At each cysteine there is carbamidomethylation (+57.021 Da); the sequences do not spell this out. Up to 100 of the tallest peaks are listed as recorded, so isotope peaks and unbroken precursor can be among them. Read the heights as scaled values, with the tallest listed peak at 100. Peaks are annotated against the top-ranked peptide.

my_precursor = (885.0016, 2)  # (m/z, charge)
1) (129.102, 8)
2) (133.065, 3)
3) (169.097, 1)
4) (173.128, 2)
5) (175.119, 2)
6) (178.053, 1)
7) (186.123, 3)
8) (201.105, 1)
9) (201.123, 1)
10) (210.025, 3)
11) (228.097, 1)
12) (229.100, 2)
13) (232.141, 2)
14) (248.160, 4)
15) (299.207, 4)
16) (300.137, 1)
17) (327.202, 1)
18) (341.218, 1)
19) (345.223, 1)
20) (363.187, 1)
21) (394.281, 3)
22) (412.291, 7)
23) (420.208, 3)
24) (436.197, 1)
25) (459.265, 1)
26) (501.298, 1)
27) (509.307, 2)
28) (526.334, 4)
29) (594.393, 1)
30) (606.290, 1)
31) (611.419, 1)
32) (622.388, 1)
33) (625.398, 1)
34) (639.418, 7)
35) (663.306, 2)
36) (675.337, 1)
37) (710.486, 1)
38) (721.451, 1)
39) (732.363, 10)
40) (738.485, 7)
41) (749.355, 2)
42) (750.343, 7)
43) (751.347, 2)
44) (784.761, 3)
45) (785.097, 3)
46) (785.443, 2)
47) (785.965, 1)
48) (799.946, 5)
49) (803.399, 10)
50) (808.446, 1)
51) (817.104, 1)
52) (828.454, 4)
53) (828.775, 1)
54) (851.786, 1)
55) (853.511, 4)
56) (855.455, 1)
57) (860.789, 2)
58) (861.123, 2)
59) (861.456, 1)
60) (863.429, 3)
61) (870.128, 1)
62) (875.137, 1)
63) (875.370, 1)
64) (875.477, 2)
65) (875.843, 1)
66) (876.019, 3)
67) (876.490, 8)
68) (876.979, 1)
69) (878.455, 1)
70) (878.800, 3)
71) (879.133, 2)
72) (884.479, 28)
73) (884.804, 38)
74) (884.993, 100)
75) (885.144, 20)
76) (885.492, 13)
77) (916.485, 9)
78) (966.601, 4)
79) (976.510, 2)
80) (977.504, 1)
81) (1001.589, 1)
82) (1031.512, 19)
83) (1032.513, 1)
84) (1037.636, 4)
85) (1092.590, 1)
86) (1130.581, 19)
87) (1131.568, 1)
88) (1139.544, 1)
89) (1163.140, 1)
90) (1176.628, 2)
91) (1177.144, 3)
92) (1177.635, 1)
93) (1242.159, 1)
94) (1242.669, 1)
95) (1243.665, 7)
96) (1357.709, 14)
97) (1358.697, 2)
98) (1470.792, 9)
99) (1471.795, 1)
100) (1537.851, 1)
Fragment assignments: 175.119 = y1; 232.141 = y2; 345.223 = y3; 459.265 = y4; 675.337 = y6; 732.363 = y7; 803.399 = y8; 916.485 = y9; 1031.512 = y10; 1130.581 = y11; 1243.665 = y12; 1357.709 = y13; 1470.792 = y14; 799.946 = y15^2+; 828.454 = y16^2+; 299.207 = b3; 412.291 = b4; 526.334 = b5; 639.418 = b6; 738.485 = b7; 853.511 = b8; 966.601 = b9; 1037.636 = b10; 1537.851 = b15; 394.281 = b4-18; 509.307 = b5-17; 622.388 = b6-17; 611.419 = a6; 876.490 = prec-17^2+; 884.993 = prec^2+; 186.123 = internal GK; 327.202 = internal NLV; 341.218 = internal LNL; 885.492 = prec^2+ 13C; 1032.513 = y10 13C; 1471.795 = y14 13C
Leading candidate: IGKLNLVDLAGSENIGR
Reliability: very high, 99%
Modifications: none
Intensity explained: 60%
Cleavages seen: 15 of 16
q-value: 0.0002
Source protein: Kinesin-like protein KIF11 (KIF11, P52732)
Protein's organism: Homo sapiens
Measured neutral mass: 1767.989 Da

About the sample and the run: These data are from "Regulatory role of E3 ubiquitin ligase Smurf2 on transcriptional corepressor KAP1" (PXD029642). This one is from Homo sapiens. Conditions of this sample: strain: HEK293T; material: cells; genotype: FLAG-KAP1 overexpression. Proteolysis: trypsin. Fragmentation was carried out by HCD, with Q Exactive as the instrument.